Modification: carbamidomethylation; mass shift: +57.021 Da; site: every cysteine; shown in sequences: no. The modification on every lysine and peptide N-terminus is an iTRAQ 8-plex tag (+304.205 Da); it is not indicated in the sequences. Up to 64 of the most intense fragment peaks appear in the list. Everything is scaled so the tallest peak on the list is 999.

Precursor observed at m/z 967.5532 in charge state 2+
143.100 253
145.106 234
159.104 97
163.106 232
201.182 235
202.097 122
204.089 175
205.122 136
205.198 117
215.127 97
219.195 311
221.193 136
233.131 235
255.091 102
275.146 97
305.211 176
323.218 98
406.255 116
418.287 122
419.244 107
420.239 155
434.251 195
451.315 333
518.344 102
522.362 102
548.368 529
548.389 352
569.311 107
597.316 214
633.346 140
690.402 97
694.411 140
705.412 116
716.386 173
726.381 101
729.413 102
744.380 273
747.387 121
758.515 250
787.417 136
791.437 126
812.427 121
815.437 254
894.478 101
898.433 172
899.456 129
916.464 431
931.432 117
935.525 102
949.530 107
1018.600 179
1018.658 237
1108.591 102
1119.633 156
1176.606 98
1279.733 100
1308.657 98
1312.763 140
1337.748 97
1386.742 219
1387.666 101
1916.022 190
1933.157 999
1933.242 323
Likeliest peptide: EYFATPYPLPK
Est. probability: 0.99
Modifications: only the fixed ones; Calculated mass: 1933.0811 Da; Share of listed intensity explained: 29%; Backbone bonds with an ion: 8 of 10; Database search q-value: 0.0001; Source protein: Aminopeptidase (Ahy_A07g033251, A0A445C8Y0); Organism: Arachis hypogaea
Ions assigned:
  305.21 cleaved tag
  406.26 a1
  434.25 b1
  451.32 y1
  548.37 y2
  597.32 b2
  716.39 a3
  726.38 b3-H2O
  744.38 b3
  758.52 y4
  815.44 b4
  916.46 b5
  1176.61 b7
  1386.74 b9

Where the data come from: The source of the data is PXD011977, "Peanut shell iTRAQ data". The biological source of the sample is Arachis hypogaea. Enzymatic digestion was performed using trypsin. MS used: TripleTOF 5600.